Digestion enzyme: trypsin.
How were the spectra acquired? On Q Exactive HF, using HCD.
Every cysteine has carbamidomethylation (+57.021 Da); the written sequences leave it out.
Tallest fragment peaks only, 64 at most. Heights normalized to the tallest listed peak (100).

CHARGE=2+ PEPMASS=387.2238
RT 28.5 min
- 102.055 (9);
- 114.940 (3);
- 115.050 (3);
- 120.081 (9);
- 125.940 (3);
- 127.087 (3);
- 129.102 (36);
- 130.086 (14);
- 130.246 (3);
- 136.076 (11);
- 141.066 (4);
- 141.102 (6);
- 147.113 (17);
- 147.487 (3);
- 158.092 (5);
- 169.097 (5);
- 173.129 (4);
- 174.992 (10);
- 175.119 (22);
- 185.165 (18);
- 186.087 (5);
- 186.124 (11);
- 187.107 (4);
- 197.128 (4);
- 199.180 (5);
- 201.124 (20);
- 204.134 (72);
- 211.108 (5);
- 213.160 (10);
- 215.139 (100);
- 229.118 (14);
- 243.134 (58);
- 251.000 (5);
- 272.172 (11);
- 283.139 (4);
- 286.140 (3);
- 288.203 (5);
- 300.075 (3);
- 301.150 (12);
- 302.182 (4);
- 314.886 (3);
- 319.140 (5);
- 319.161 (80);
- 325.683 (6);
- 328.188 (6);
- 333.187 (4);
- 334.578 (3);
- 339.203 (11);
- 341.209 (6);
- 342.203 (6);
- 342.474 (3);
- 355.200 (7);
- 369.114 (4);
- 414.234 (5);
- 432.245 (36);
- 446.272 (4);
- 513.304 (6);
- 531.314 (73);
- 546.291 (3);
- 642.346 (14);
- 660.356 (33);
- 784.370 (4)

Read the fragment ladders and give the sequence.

Given a precursor m/z of 387.2238 and a charge of 2+, the neutral mass equals 772.433 Da.

y ions, from the C-terminus, starting at water plus a proton (19.018):
y1 147.113: +128.095 = K
y2 204.134: +57.021 = G
y3 319.161: +115.027 = D
y4 432.245: +113.084 = L/I
y5 531.314: +99.069 = V
y6 660.356: +129.042 = E
Between the last y ion and the whole peptide (MH+): 113.08 = L/I

Reading the b ions from the N-terminus, with a proton (1.007) as the start:
b2 243.134: +242.127 = a gap (could be E + L/I, or K + N, in either order)
b3 342.203: +99.069 = V

The peptide assignment is LEVIDGK, for which the calculated mass is 772.433 Da. Caveat: nothing in these steps tells L from I.

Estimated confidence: firm, 99%
Marked peaks:
mz,ion
215.139,a2
319.161,y3
531.314,y5
204.134,y2
243.134,b2
129.102,y1-H2O
432.245,y4
660.356,y6
201.124,int(EV-CO)
185.165,int(VI-CO)
147.113,y1
229.118,int(EV)
130.086,y1-NH3
642.346,y6-H2O
301.150,y3-H2O
186.124,y2-H2O
213.160,int(VI)
102.055,imm. E
328.188,int(VID)
342.203,b3
513.304,y5-H2O
211.108,int(EV-H2O)
414.234,y4-H2O
187.107,y2-NH3
286.140,int(IDG)